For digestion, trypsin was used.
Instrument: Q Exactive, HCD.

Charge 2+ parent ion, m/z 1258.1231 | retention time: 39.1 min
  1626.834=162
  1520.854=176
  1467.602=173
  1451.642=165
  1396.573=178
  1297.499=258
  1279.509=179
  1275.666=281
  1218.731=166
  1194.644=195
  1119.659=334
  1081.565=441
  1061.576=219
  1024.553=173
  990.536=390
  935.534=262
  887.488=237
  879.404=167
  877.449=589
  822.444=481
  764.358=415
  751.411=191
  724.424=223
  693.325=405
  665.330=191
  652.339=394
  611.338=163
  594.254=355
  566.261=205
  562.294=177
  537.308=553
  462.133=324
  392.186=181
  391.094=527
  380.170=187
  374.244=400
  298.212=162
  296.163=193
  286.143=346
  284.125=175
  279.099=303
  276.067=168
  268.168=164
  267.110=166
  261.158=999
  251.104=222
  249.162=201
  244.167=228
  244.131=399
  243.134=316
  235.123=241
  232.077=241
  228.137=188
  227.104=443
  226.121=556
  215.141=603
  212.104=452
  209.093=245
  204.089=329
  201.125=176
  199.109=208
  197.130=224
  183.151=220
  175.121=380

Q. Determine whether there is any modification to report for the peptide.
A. Yes. The peptide carries the following: carbamidomethylation on C4.

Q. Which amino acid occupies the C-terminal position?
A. Lysine [K].

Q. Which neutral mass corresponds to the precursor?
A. 2514.232 Da, which is the difference m/z − 1.00728 multiplied by 2.

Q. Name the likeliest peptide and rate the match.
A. ELAC(cam)DDPETEHVALIAVDYLNK, 99%

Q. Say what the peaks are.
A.
215.14  a2
243.13  b2
244.13  y2-NH3
261.16  y2
286.14  internal AVD
296.16  b3-H2O
374.24  y3
391.09  internal C(cam)DD
392.19  internal DYL
462.13  internal AC(cam)DD
537.31  y4
594.25  internal PETEH
652.34  y5
693.33  internal PETEHV
751.41  y6
822.44  y7
935.53  y8
1119.66  y10
1218.73  y11
1279.51  b11-H2O
1297.50  b11
1396.57  b12
1467.60  b13